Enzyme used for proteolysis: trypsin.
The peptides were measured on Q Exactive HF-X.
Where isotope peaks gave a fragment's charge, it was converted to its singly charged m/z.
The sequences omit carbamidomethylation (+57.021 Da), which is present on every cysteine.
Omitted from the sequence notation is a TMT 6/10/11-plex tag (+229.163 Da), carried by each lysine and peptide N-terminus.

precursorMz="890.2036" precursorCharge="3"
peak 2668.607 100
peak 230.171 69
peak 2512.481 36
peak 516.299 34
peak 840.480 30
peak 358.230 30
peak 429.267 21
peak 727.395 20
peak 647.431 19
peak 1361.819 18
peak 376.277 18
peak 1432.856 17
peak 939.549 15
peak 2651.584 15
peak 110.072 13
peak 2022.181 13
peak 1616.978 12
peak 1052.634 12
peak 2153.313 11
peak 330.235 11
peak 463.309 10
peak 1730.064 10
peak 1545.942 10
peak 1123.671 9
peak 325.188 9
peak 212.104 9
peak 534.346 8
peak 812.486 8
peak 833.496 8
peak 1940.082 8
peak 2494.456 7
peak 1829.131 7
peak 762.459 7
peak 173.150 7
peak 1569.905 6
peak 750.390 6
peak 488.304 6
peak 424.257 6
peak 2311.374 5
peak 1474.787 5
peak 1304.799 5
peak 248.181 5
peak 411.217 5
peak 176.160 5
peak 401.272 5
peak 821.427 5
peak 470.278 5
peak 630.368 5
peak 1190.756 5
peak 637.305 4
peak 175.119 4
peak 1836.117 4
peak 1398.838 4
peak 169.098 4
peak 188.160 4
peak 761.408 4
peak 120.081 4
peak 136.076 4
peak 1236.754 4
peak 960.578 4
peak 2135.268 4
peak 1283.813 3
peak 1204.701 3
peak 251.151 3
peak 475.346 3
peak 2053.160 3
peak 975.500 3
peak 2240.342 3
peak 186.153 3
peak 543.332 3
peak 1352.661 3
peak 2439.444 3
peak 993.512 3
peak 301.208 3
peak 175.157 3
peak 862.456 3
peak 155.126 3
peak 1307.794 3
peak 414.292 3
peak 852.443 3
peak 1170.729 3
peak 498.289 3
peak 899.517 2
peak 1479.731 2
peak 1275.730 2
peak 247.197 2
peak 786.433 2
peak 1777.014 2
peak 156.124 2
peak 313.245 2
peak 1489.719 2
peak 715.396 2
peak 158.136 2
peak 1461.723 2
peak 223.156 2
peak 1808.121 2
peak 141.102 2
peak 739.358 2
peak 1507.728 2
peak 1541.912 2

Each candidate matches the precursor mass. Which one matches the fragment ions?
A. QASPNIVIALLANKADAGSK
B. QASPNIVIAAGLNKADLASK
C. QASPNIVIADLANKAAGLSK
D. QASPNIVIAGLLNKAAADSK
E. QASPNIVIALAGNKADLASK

The answer is E. Matching the b and y ions to the spectrum gives 19 for A, 26 for B, 17 for C, 18 for D and 30 for E.

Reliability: very high, 99%
Ions assigned:
y(1)+: 376.277
y(2)+: 463.309
y(3)+: 534.346
y(4)+: 647.431
y(5)+: 762.459
y(6)+: 833.496
y(7)+: 1190.756
y(8)+: 1304.799
y(9)+: 1361.819
y(10)+: 1432.856
y(11)+: 1545.942
y(12)+: 1616.978
y(13)+: 1730.064
y(14)+: 1829.131
y(17)+: 2153.313
y(18)+: 2240.342
y(19)+: 2311.374
b(1)+: 358.230
b(2)+: 429.267
b(3)+: 516.299
b(5)+: 727.395
b(6)+: 840.480
b(7)+: 939.549
b(8)+: 1052.634
b(9)+: 1123.671
b(10)+: 1236.754
b(11)+: 1307.794
b(14)+: 1836.117
b(16)+: 2022.181
b(17)+: 2135.268
y(2)-H2O++: 223.156
b(3)-H2O+: 498.289
a(1)+: 330.235
a(2)+: 401.272
a(3)+: 488.304
a(6)+: 812.486
a(14)+: 1808.121
parent+: 2668.607
internal PN: 212.104
internal PNI: 325.188
internal PNIV: 424.257
cleaved tag: 230.171